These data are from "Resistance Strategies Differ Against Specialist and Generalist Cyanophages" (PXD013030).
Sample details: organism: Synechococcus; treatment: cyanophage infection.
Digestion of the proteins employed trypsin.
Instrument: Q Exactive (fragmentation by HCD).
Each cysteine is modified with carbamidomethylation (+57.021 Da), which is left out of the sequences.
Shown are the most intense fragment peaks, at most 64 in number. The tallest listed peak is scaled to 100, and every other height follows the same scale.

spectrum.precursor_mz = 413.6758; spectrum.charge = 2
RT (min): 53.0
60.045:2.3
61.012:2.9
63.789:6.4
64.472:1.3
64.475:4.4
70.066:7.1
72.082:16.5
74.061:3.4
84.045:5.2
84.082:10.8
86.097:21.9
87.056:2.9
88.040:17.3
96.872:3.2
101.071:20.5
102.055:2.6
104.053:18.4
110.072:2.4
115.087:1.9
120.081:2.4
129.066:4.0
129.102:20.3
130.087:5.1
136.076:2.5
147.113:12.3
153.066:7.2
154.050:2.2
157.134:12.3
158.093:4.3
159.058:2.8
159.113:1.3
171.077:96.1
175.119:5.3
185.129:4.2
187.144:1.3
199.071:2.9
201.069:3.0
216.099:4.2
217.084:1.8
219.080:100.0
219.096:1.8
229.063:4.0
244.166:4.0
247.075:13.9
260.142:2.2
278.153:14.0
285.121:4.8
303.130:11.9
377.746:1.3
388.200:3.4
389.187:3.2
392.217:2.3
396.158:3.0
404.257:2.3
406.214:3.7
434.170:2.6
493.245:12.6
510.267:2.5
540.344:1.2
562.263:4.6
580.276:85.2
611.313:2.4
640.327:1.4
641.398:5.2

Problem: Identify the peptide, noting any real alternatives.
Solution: DMSSQMK [0.99]

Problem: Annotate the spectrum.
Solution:
60.045  immonium S
84.045  immonium Q-NH3
84.082  immonium K-NH3
88.040  a1
101.071  immonium Q
104.053  immonium M
129.102  y1-H2O
130.087  y1-NH3
147.113  y1
216.099  int SQ
219.080  a2
229.063  b2-H2O
247.075  b2
260.142  y2-H2O
278.153  y2
285.121  int SSQ-H2O
303.130  int SSQ
388.200  y3-H2O
389.187  y3-NH3
406.214  y3
434.170  int MSSQ
493.245  y4
562.263  y5-H2O
580.276  y5

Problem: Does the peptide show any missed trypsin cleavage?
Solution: No missed sites.

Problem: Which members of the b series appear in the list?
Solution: b2.